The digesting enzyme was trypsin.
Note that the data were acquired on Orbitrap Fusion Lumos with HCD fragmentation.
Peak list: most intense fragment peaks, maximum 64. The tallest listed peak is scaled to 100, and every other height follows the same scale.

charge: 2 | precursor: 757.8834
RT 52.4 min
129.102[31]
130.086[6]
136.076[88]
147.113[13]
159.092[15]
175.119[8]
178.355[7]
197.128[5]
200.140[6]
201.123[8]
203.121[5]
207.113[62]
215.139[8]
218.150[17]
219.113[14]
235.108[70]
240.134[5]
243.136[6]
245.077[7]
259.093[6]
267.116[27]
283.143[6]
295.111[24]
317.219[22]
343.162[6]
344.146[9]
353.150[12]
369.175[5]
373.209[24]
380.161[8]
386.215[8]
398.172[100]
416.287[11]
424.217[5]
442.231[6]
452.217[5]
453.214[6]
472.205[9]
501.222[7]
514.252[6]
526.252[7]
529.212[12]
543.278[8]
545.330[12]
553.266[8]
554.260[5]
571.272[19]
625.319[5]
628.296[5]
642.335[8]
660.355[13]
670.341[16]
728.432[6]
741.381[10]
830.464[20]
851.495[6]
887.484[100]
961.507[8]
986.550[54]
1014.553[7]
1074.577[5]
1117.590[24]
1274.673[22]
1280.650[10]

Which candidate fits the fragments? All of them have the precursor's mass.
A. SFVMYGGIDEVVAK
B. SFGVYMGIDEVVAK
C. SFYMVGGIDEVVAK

C

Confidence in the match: confident
Fragment matches: {"y1": 147.11, "y2": 218.15, "y3": 317.22, "y4": 416.29, "y5": 545.33, "y6": 660.36, "y8": 830.46, "y9": 887.48, "y10": 986.55, "y11": 1117.59, "y12": 1280.65, "b2": 235.11, "b3": 398.17, "b4": 529.21, "y1-H2O": 129.10, "y1-NH3": 130.09, "y2-H2O": 200.14, "y2-NH3": 201.12, "b3-H2O": 380.16, "a2": 207.11, "internal DE": 245.08, "internal YM-CO": 267.12, "internal YM": 295.11, "internal GGID": 343.16, "internal DEV": 344.15, "imm. Y": 136.08}